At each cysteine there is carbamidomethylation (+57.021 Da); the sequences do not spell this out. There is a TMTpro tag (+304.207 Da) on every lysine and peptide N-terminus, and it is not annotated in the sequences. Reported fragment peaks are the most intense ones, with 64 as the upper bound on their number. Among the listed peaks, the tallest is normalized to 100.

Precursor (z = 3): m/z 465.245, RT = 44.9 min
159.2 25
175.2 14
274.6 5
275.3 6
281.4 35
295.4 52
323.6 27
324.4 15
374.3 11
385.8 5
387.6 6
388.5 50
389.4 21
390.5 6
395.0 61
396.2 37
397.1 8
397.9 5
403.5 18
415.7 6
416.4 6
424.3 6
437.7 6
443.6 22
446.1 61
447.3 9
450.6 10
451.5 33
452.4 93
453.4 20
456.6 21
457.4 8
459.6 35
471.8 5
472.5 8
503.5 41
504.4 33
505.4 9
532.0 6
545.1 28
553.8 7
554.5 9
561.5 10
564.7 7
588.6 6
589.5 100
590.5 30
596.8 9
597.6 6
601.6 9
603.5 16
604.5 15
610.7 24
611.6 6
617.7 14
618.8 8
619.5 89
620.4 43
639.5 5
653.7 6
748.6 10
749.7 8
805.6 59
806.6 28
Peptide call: FHWDDTIR
Chance of being right: 99%
Chemical formula: C58[13C]7H93N15[15N]2O17 | Explained intensity: 62% | Protein's organism: Homo sapiens | Precursor neutral mass: 1392.713 Da | Order taken from the database: T6-I7
Interpreted peaks: 159.2 is imm W; 175.2 is y1; 295.4 is b2++; 388.5 is b3++; 389.4 is y3; 390.5 is y3 iso1; 403.5 is y6++; 424.3 is a1; 446.1 is b4++; 452.4 is b1; 453.4 is b1 iso1; 459.6 is p-H2O+++; 471.8 is y7++; 503.5 is b5++; 545.1 is b6-H2O++; 561.5 is a2; 589.5 is b2; 590.5 is b2 iso1; 601.6 is b7-H2O++; 610.7 is b7++; 619.5 is y5; 620.4 is y5 iso1; 805.6 is y6; 806.6 is y6 iso1

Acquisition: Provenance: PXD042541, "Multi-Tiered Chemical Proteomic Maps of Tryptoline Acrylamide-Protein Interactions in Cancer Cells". Organism of origin: Homo sapiens. Conditions of this sample: strain: Ramos; material: cells. Enzymatic digestion was performed using trypsin. The experiment used CID for fragmentation. Fragment masses are of low resolution, good to about 0.5 m/z.